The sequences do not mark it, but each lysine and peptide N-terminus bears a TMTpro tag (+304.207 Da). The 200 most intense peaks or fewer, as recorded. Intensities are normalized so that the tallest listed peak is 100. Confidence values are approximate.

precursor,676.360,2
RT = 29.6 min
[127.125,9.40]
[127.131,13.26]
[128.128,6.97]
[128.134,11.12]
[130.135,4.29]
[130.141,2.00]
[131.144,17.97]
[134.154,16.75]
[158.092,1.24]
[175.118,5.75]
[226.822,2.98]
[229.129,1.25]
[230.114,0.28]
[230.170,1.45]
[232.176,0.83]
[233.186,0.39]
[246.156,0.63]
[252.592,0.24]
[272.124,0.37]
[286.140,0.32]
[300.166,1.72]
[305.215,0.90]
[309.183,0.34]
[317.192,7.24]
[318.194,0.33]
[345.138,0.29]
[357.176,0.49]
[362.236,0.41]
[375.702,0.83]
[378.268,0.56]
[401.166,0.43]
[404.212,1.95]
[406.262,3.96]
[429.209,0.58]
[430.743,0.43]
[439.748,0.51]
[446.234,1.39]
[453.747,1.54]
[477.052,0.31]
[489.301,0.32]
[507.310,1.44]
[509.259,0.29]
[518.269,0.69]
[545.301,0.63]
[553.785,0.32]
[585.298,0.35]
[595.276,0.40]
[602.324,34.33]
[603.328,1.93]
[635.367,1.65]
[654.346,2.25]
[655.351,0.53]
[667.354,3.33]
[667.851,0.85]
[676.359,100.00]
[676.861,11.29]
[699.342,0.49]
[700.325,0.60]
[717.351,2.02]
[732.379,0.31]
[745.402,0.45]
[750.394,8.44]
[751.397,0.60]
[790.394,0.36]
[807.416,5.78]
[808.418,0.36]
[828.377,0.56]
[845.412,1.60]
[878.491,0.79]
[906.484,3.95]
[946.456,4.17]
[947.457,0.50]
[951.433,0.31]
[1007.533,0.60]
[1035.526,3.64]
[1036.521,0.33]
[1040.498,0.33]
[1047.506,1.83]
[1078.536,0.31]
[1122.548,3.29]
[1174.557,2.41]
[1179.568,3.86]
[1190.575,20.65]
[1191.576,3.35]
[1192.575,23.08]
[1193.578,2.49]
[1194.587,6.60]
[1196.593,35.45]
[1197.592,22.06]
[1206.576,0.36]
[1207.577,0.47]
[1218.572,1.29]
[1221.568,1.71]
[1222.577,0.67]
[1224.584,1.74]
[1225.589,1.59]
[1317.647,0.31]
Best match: TTQDGVEAAR
Est. probability: 0.99
Mods: only the fixed ones
Molecular formula: C49[13C]7H95N15[15N]2O21
Share of listed intensity explained: 67%
Cleavages seen: 9 of 9
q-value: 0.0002
Measured neutral mass: 1350.705 Da
Order not fixed by the main ion series: none
Fragment assignments:
175.12: y1
246.16: y2
317.19: y3
446.23: y4
545.30: y5
602.32: y6
717.35: y7
845.41: y8
946.46: y9
406.26: b1
507.31: b2
635.37: b3
750.39: b4
807.42: b5
906.48: b6
1035.53: b7
158.09: y1-NH3
229.13: y2-NH3
300.17: y3-NH3
429.21: y4-NH3
585.30: y6-NH3
699.34: y7-H2O
700.33: y7-NH3
828.38: y8-NH3
489.30: b2-H2O
732.38: b4-H2O
790.39: b5-NH3
378.27: a1
878.49: a6
1007.53: a7
667.35: p-H2O^2
676.36: p^2
230.11: int TQ
272.12: int DGV
286.14: int GVE
345.14: int TQD
357.18: int GVEA
401.17: int DGVE
305.22: cleaved tag
127.13: tag reporter
127.13: tag reporter
128.13: tag reporter
128.13: tag reporter
130.14: tag reporter
130.14: tag reporter
131.14: tag reporter
134.15: tag reporter
318.19: y3 M+1
603.33: y6 M+1
667.85: p-H2O^2 M+1
676.86: p^2 M+1
751.40: b4 M+1
808.42: b5 M+1
947.46: y9 M+1
1036.52: b7 M+1

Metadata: Peptides were generated by digestion with trypsin. Instrument | Orbitrap Fusion Lumos.